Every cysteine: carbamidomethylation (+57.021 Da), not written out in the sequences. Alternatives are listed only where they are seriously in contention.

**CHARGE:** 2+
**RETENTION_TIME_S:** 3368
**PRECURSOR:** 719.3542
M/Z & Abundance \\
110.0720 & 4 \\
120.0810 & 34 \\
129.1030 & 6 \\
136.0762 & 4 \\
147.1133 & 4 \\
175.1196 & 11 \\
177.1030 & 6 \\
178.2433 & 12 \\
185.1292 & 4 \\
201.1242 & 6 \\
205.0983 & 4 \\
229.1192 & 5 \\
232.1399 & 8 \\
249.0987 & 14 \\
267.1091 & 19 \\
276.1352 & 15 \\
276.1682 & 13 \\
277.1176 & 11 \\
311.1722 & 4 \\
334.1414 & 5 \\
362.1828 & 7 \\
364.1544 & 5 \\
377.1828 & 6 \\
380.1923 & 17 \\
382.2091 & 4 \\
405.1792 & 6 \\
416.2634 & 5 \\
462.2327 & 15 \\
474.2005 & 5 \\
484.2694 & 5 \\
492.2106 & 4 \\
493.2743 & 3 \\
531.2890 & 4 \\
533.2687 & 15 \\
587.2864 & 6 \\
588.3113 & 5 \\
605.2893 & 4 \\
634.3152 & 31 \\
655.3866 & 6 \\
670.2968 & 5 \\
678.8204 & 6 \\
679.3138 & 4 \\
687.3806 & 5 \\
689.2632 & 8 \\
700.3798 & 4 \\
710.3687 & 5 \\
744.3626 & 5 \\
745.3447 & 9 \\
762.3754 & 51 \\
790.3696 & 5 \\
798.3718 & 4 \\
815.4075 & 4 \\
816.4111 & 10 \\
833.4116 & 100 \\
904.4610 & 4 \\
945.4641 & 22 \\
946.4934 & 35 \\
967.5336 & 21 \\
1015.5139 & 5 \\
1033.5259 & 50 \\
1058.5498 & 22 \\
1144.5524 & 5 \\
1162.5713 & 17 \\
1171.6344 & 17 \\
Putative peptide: AGFESLAQTAGETR [very high]
Elemental formula: C60H96N18O23; Theoretical neutral mass: 1436.6896 Da; Backbone bonds with an ion: 10 of 13; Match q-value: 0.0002; Peptide ends: one end was not made by the enzyme; Order taken from the database: A1-F3, G11-E12
Annotated peaks: 120.0810: imm(F), 175.1196: y1, 177.1030: int. GF-CO, 185.1292: int. LA, 201.1242: int. SL, 205.0983: int. GF, 276.1352: b3, 276.1682: y2, 277.1176: int. FE, 334.1414: int. GFE, 377.1828: a4, 405.1792: b4, 462.2327: y4, 474.2005: b5-H2O, 492.2106: b5, 533.2687: y5, 587.2864: b6-H2O, 605.2893: b6, 634.3152: y6, 744.3626: y7-H2O, 745.3447: y7-NH3, 762.3754: y7, 815.4075: y8-H2O, 833.4116: y8, 946.4934: y9, 1015.5139: y10-H2O, 1033.5259: y10, 1144.5524: y11-H2O, 1162.5713: y11

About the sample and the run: The specimen is from Moorella thermoacetica ATCC 39073. Protease for the digest: trypsin. Peptides were fragmented with HCD and the spectra were recorded on Orbitrap Fusion Lumos.